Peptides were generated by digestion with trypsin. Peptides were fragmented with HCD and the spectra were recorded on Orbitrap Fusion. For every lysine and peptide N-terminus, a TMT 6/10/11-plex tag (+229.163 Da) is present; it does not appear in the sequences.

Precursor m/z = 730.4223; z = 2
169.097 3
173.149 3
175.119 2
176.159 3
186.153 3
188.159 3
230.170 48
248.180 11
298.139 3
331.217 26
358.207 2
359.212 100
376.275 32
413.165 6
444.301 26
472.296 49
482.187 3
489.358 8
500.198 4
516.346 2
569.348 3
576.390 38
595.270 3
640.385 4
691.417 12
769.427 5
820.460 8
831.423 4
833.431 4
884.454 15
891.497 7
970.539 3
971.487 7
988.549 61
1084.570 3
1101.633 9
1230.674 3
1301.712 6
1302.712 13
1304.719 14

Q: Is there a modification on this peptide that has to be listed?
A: No, none.

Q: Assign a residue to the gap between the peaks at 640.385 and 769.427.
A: That is a gap of 129.042, so it matches glutamate (E) (residue mass 129.043).

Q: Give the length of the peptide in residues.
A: The peptide is 9 residues long.

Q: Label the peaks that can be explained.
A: y(1) +K = 376.275, y(2) +I = 489.358, y(3) +S = 576.390, y(4) +D = 691.417, y(5) +E = 820.460, y(6) +A = 891.497, y(7) +P = 988.549, y(8) +I = 1101.633, b(1) +E = 359.212, b(2) +I = 472.296, b(3) +P = 569.348, b(4) +A = 640.385, b(5) +E = 769.427, b(6) +D = 884.454, b(7) +S = 971.487, b(8) +I = 1084.570, y(7)-H2O = 970.539, a(1) = 331.217, a(2) = 444.301, internal-PA = 169.097, internal-PAE = 298.139, internal-PAED = 413.165, internal-PAEDS = 500.198, cleaved tag = 230.170

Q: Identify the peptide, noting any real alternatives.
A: EIPAEDSIK - 99%

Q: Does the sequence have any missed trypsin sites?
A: Missed cleavages: none.